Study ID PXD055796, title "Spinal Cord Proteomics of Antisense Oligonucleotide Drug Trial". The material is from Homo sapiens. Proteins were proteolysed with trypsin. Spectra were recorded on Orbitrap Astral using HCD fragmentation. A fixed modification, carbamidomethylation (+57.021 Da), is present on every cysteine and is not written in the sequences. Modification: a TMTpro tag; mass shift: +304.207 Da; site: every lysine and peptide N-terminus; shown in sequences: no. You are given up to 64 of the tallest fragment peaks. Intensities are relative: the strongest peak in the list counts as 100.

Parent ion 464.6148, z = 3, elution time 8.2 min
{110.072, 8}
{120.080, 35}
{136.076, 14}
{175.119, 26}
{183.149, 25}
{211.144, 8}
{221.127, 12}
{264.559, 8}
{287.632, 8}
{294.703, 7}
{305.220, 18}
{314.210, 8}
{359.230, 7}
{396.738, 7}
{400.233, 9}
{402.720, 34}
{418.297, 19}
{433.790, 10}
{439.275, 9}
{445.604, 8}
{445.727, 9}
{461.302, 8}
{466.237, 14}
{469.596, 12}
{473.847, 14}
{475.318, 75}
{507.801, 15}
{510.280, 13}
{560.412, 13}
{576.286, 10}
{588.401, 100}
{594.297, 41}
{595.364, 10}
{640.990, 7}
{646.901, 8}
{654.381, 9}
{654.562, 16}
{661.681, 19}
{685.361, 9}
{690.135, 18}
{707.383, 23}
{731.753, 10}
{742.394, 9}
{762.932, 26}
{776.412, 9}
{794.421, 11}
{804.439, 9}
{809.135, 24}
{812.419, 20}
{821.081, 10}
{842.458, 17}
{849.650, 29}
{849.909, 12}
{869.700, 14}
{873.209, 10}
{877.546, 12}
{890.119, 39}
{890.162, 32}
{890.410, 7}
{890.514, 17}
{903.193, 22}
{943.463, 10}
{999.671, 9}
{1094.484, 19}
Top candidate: LGLPLQQYR
Confidence: near certain
Elemental formula: C58[13C]7H107N15[15N]2O16; Calculated mass: 1390.8257 Da; Cleavages seen: 7 of 8; Organism: Homo sapiens; Order not fixed by the main ion series: Q7-Y8
Fragment matches: 588.401 = b3; 475.318 = b2; 594.297 = y4; 402.720 = y6 2+; 175.119 = y1; 707.383 = y5; 418.297 = b1; 136.076 = imm Y; 466.237 = y3; 560.412 = a3; 576.286 = y4-H2O; 804.439 = y6